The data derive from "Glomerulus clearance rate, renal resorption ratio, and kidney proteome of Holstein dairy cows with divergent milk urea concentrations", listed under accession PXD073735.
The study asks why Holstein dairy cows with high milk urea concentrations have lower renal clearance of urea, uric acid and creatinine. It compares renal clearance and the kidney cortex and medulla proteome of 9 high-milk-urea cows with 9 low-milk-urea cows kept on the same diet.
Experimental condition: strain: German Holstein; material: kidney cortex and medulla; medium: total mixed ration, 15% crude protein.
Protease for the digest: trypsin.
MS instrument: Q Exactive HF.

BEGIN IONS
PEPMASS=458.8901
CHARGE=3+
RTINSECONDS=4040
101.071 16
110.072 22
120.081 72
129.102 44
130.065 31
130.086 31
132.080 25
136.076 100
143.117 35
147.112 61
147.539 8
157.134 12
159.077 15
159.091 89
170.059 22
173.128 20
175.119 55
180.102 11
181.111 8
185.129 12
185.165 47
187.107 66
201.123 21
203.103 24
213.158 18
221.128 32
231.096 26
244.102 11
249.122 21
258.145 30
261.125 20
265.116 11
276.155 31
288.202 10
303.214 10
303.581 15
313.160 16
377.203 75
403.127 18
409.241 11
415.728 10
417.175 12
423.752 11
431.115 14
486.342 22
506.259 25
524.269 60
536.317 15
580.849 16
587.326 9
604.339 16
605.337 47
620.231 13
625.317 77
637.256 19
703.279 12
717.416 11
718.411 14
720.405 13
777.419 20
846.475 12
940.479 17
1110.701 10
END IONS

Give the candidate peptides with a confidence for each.
WTEYGLTFTEK [99%]

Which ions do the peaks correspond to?
120.081: F immonium
129.102: y1-H2O
130.086: y1-NH3
136.076: Y immonium
147.112: y1
159.091: W immonium
203.103: int. TE-CO
221.128: int. TF-CO
231.096: int. TE
249.122: int. TF
258.145: y2-H2O
276.155: y2
313.160: y5 2+
377.203: y3
417.175: b3
506.259: y4-H2O
524.269: y4
625.317: y5
637.256: b5
940.479: y8-H2O

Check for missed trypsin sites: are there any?
No missed cleavages.

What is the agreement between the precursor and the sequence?
The m/z should be 458.8907 in theory, so the error is -1.4 ppm.